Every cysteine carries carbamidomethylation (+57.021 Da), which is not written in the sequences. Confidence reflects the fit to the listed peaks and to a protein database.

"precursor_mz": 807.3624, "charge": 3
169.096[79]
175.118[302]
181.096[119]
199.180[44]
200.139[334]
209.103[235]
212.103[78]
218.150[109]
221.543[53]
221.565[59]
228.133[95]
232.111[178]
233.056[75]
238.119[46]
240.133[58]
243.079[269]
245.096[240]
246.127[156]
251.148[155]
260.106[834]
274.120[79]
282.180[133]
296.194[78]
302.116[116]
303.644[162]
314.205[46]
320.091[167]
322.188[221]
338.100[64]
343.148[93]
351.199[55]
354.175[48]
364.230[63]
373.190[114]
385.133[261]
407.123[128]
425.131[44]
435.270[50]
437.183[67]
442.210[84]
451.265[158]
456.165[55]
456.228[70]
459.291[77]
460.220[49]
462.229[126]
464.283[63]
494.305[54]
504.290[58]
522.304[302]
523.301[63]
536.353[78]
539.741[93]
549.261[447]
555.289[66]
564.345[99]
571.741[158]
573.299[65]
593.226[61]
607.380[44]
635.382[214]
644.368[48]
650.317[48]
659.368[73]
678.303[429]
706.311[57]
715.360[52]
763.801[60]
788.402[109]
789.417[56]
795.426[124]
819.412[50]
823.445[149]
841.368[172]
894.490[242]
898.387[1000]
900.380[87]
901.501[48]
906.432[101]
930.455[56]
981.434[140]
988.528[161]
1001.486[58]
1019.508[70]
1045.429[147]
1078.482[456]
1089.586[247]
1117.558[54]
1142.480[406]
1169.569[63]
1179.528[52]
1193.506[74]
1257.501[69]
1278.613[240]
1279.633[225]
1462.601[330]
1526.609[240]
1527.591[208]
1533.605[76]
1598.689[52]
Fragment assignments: 175.118 y1 +R; 462.229 y4 +SAE; 549.261 y5 +S; 678.303 y6 +E; 841.368 y7 +Y; 898.387 y8 +G; 1045.429 y9 +M(ox); 1142.480 y10 +P; 571.741 y10(2+); 1257.501 y11 +D; 1526.609 y14 +PGD; 763.801 y14(2+); 260.106 b2 +VC; 373.190 b3 +I; 460.220 b4 +S; 573.299 b5 +I; 823.445 b7 +LH; 894.490 b8 +A; 1278.613 b12; 1078.482 y10-CH4SO; 539.741 y10-CH4SO(2+); 1193.506 y11-CH4SO; 1462.601 y14-CH4SO; 442.210 b4-H2O; 555.289 b5-H2O; 232.111 a2; 296.194 int(ISI-H2O); 302.116 int(PM(ox)G); 314.205 int(ISI); 322.188 int(LHA); 364.230 int(ILH); 385.133 int(PGDD); 435.270 int(ILHA); 451.265 int(SILH)
Leading candidate: VCISILHAPGDDPM(ox)GYESSAER
Probability correct: 99%
Also possible: none
Elemental formula: C101H158N28O37S2
Bonds covered: 15 of 21
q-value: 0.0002
Protein: Ubiquitin-conjugating enzyme E2 G2 (UBE2G2, P60604)
Position in protein: 88-109

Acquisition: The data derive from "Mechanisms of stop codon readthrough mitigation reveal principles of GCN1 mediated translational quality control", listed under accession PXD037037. Species listed for the study: Caenorhabditis elegans and Homo sapiens. Digestion was done with trypsin. Instrument used: Q Exactive HF. Fragmentation used: HCD.